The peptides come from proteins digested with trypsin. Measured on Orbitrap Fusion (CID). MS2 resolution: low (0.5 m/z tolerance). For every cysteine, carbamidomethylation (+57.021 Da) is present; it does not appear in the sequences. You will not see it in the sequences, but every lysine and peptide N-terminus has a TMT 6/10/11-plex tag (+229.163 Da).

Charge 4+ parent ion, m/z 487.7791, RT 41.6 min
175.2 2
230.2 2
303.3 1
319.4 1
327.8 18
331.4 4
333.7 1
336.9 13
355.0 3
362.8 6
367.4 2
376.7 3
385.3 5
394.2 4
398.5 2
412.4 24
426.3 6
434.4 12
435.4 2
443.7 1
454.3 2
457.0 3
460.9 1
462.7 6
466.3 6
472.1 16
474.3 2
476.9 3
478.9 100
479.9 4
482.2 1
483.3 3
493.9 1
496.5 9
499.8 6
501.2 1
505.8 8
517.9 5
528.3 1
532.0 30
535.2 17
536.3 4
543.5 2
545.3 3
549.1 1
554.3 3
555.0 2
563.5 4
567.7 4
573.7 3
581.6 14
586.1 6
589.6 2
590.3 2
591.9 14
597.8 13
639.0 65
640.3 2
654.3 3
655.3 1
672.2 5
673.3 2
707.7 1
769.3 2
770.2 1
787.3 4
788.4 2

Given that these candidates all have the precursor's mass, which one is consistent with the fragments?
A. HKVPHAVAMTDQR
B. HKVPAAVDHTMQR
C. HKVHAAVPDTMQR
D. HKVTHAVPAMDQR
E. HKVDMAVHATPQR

Choice B, HKVPAAVDHTMQR. Matches (b and y ions) = 12 for A, 29 for B, 14 for C, 12 for D and 14 for E.

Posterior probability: 0.99
Ions assigned:
m/z 336.9: y5++
m/z 362.8: b2++
m/z 394.2: y6++
m/z 412.4: b3++
m/z 434.4: y3+
m/z 435.4: y3+ M+1
m/z 472.1: b9+++
m/z 478.9: y8++
m/z 496.5: b5++
m/z 532.0: b6++
m/z 535.2: y4+
m/z 536.3: y4+ M+1
m/z 563.5: y10++
m/z 581.6: b7++
m/z 639.0: b8++
m/z 654.3: y5-H2O+
m/z 655.3: y5-H2O+ M+1
m/z 672.2: y5+
m/z 673.3: y5+ M+1
m/z 787.3: y6+
m/z 788.4: y6+ M+1